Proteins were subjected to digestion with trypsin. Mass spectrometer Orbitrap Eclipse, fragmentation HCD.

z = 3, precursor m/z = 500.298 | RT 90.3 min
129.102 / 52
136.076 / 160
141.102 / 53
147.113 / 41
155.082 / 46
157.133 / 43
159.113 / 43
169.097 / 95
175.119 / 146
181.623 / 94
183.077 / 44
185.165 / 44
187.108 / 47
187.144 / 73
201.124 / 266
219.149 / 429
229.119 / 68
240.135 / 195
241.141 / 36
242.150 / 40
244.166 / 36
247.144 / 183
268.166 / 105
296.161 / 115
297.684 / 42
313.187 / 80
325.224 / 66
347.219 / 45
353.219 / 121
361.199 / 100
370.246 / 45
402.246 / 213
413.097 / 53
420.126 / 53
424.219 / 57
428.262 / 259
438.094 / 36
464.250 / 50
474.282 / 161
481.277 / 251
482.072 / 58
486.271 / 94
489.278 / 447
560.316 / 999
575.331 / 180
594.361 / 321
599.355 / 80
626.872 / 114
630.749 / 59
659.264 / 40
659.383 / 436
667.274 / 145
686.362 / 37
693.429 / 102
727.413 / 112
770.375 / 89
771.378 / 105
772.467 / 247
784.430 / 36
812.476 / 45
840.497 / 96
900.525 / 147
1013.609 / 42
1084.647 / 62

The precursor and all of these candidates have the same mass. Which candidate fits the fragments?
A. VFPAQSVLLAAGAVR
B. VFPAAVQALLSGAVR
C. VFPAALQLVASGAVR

C
Matched fragment ions of the b and y series: 5 for A, 9 for B and 15 for C.

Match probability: 99%
Peak assignments: 141.102: internal PA-28; 169.097: internal PA; 175.119: y1; 219.149: a2; 240.135: internal PAA; 242.150: internal LQ; 247.144: b2; 313.187: internal ALQ; 353.219: internal PAAL; 402.246: y4; 481.277: internal PAALQ; 486.271: b5; 489.278: y5; 560.316: y6; 594.361: internal PAALQL; 599.355: b6; 626.872: y13^2; 659.383: y7; 727.413: b7; 772.467: y8; 840.497: b8; 900.525: y9; 1013.609: y10; 1084.647: y11